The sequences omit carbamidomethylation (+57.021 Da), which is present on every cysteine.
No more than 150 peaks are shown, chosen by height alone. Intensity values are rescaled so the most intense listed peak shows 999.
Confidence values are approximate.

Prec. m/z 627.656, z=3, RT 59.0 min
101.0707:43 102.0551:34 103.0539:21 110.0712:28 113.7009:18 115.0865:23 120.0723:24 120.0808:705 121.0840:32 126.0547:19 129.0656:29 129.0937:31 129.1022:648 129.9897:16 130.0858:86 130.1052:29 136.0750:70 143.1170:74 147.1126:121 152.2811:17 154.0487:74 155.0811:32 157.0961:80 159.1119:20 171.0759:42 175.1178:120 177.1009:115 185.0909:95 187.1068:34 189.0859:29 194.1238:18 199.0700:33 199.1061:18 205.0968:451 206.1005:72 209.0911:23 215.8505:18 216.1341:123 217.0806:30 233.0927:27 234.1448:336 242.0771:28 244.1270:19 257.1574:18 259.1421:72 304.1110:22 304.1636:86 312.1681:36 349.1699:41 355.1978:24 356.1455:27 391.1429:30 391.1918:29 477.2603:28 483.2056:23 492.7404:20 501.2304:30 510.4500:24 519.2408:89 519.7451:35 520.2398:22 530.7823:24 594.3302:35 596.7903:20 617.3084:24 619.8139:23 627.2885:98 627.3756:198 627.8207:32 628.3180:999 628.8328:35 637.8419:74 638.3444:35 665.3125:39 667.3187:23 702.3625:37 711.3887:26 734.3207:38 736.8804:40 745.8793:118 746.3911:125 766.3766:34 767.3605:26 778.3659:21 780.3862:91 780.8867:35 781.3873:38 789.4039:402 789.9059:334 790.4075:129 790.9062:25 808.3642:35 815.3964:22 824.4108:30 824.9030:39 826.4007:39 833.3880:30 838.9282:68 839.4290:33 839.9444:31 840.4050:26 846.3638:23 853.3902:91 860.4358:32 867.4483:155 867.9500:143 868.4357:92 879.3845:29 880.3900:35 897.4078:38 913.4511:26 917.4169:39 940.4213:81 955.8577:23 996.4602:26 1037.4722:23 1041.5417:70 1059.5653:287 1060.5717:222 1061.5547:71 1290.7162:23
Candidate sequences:
* FGVSSESKPEEVKKDSK (0.99)
Modifications: none
Calculated monoisotopic mass: 1879.9527 Da
Share of listed intensity explained: 59%
Protein match: Nuclear pore complex protein Nup153 (NUP153, P49790)
Matched peaks: immonium E at 102.0551, immonium F at 120.0808, immonium F isotope at 121.0840, y_1-H2O at 129.1022, y_1-NH3 at 130.0858, y_1-H2O isotope at 130.1052, y_1 at 147.1126, int GV at 157.0961, int VS-CO at 159.1119, a_2 at 177.1009, int VS at 187.1068, int SE-CO at 189.0859, int SE-H2O at 199.0700, b_2 at 205.0968, b_2 isotope at 206.1005, y_2-H2O at 216.1341, int SE at 217.0806, y_2 at 234.1448, int KD at 244.1270, int SSE at 304.1110, b_3 at 304.1636, y_3 at 349.1699, int KPE at 355.1978, int PEE at 356.1455, int SSES at 391.1429, b_4 at 391.1918, y_4 at 477.2603, y_10++ at 594.3302, y_11++ at 637.8419, y_11++ isotope at 638.3444, y_12++ at 702.3625, y_13-H2O++ at 736.8804, y_13++ at 745.8793, y_14-H2O++ at 780.3862, y_14-H2O++ isotope at 780.8867, y_14-H2O++ 2nd isotope at 781.3873, y_14++ at 789.4039, y_14++ isotope at 789.9059, y_14++ 2nd isotope at 790.4075, y_14++ 3rd isotope at 790.9062, b_15-H2O++ at 815.3964, b_15++ at 824.4108, y_15++ at 838.9282, y_15++ isotope at 839.4290, y_16++ at 867.4483, y_16++ isotope at 867.9500, y_9-H2O at 1041.5417, y_9 at 1059.5653, y_9 isotope at 1060.5717

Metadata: Source species: Homo sapiens. Recorded for this sample: material: cell line; strain: PEO4. The digestion used trypsin. Fragmentation used: HCD.